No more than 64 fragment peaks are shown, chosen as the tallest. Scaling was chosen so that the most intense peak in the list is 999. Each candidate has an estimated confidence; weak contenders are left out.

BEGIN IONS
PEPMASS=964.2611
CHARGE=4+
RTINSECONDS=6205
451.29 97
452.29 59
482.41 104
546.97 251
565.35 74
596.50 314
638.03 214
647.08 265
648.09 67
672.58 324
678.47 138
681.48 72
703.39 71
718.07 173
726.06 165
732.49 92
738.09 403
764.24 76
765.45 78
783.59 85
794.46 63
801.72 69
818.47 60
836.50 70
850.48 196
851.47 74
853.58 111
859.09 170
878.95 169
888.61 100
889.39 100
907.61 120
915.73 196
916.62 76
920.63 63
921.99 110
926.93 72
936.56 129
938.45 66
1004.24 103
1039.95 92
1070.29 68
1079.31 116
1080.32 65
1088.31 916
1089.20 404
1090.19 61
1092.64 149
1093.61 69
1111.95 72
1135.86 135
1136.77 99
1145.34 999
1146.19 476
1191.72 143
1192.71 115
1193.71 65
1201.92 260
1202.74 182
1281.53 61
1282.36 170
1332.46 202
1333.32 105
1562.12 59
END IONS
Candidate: (tmtpro)-LVGEFLEVTC(cam)INPTFIC(cam)DHPQIM(ox)SPLAK(tmtpro) [secure, 99%]
Modifications: a TMTpro tag on the N-terminus, carbamidomethylation on C10, carbamidomethylation on C17, oxidation on M23 and a TMTpro tag on K28; Mass error: +1.0 ppm; Explained intensity: 52%; Cleavages seen: 13 of 27; Order taken from the database: L1-E4, T14-I16, C17-S24, P25-A27
Ion assignments:
451.29: y1
482.41: b6(2+)
546.97: b7(2+)
596.50: b8(2+)
647.08: b9(2+)
703.39: b4
726.06: y16(3+)
732.49: y4
783.59: b11(2+)
850.48: b5
851.47: b5 13C
859.09: y12(2+)
888.61: y20(3+)
915.73: y13(2+) or y21-H2O(3+)
1004.24: b15-H2O(2+)
1039.95: y15(2+)
1088.31: y16(2+)
1092.64: b7
1093.61: b7 13C
1145.34: y17(2+)
1191.72: b8
1192.71: b8 13C
1201.92: y18(2+)
1281.53: y19(2+)
1332.46: y20(2+)
1562.12: b24(2+)

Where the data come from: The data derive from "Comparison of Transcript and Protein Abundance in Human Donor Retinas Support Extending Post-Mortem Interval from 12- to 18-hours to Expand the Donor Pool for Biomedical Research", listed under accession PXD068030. Sample species: Homo sapiens. The sample: material: retina (macular punch inferior to fovea); mixed in multiplex: post-mortem interval 12 h and 18 h, 7 donors; fraction: high pH fraction 32% acetonitrile. Digestion was done with trypsin. Precursors were fragmented using CID; instrument: Orbitrap Eclipse. Fragment masses are of low resolution, good to about 0.5 m/z.